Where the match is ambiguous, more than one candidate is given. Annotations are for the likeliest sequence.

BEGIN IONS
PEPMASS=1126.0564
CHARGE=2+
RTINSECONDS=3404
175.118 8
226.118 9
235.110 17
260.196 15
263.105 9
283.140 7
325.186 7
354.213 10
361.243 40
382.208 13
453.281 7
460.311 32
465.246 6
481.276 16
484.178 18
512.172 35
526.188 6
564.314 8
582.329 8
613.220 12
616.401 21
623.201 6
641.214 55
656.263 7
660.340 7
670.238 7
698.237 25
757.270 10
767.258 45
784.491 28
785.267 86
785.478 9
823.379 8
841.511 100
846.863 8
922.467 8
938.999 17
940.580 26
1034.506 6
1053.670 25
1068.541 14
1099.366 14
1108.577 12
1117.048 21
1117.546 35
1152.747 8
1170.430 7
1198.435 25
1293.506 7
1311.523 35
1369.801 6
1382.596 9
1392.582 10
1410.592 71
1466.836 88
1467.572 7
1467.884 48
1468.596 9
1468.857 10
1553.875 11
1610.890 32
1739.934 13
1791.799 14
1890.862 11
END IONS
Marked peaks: 226.118 GPA internal; 260.196 y2; 283.140 GPAG internal; 325.186 VGPA internal; 361.243 y3; 460.311 y4; 484.178 a5; 512.172 b5; 613.220 a6; 616.401 y6; 623.201 b6-H2O; 641.214 b6; 656.263 b13(2+); 670.238 a7; 698.237 b7; 757.270 a8; 767.258 b8-H2O; 784.491 y8; 785.267 b8; 841.511 y9; 846.863 b18(2+); 938.999 y19(2+); 940.580 y10; 1053.670 y11; 1068.541 y22(2+); 1099.366 b11; 1117.048 prec-H2O(2+); 1117.546 prec-NH3(2+); 1198.435 b12; 1293.506 b13-H2O; 1311.523 b13; 1382.596 a14; 1392.582 b14-H2O; 1410.592 b14; 1466.836 y15; 1553.875 y16; 1610.890 y17; 1739.934 y18; 1791.799 b19; 1890.862 b20
Proposed peptide: DSGDHEGSPGC[Carbamidomethyl]VLVGPAGVVTLK (almost certain)
Formula: C95H155N27O34S; Monoisotopic mass: 2250.0950 Da; Mass error: +1.4 ppm; Explained intensity: 81%; From protein: Phosphate propanoyltransferase (Moth_1181, Q2RJ94); Organism: Moorella thermoacetica; Neutral mass: 2250.098 Da; Order not shown by the fragments: S2-D4, P9-C11, P16-A17, L22-K23

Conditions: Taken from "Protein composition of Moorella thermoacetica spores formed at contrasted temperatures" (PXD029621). Taxonomy: Moorella thermoacetica ATCC 39073. Experimental condition: strain: ATCC 39073; material: spores; treatment: sporulation at 55 °C; medium: meat liver agar; extract: total spore protein extract. Cleaved with trypsin. Recorded with HCD fragmentation (instrument: Exactive Plus).